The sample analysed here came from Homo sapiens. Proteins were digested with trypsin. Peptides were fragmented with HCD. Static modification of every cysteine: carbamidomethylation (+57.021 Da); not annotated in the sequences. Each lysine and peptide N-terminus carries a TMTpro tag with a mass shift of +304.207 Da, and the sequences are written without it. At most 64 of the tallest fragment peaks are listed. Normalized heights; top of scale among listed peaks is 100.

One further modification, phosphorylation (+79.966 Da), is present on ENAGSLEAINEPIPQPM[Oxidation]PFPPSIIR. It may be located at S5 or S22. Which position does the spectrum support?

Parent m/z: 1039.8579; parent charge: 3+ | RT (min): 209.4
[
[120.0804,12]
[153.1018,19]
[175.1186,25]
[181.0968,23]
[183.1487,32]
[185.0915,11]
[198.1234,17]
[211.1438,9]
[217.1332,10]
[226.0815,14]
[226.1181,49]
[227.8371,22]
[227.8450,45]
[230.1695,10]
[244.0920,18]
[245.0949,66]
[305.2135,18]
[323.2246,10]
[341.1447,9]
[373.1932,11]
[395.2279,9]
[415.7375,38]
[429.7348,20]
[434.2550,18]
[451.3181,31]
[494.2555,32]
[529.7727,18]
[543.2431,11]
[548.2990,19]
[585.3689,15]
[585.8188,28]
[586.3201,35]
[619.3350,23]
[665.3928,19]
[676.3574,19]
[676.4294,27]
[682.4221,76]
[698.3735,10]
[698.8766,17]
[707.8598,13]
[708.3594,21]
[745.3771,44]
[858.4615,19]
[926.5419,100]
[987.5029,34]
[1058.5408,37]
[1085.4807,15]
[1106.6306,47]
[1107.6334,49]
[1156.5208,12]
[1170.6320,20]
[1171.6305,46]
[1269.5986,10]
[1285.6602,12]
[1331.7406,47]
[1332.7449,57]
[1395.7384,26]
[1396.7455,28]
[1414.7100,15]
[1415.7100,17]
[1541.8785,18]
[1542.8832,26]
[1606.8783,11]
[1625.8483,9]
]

Modification site S5, peptide ENAGS[Phospho]LEAINEPIPQPM[Oxidation]PFPPSIIR. The ion evidence from y10++ at 585.8188, y6 at 682.4221 and y8 at 926.5419 matches a modified S5 and not a modification on S22.

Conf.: confident
Interpreted peaks:
y1 +R	175.1186
y5	585.3689
y6 +P	682.4221
y8 +PF	926.5419
y10 +PM[Oxidation]	1170.6320
y10++	585.8188
y12 +PQ	1395.7384
y12++	698.3735
b1 +E	434.2550
b2 +N	548.2990
b3 +A	619.3350
b4 +G	676.3574
b7 +S[Phospho]LE	1085.4807
b8 +A	1156.5208
b9 +I	1269.5986
y6-NH3	665.3928
y10-CH4SO	1106.6306
y12-CH4SO	1331.7406
y14-CH4SO	1541.8785
b5-H3PO4	745.3771
b6-H3PO4	858.4615
b7-H3PO4	987.5029
b8-H3PO4	1058.5408
b9-H3PO4	1171.6305
b11-H3PO4	1414.7100
PI-CO internal	183.1487
PS internal	185.0915
PQ-CO internal	198.1234
PI internal	211.1438
NE-H2O internal	226.0815
PQ internal	226.1181
NE internal	244.0920
PM[Oxidation] internal	245.0949
NEP internal	341.1447
PPSI internal	395.2279
imm. F	120.0804
tag ion	305.2135
y10++ isotope	586.3201
y10-CH4SO isotope	1107.6334
y12-CH4SO isotope	1332.7449
y12 isotope	1396.7455
b11-H3PO4 isotope	1415.7100
y14-CH4SO isotope	1542.8832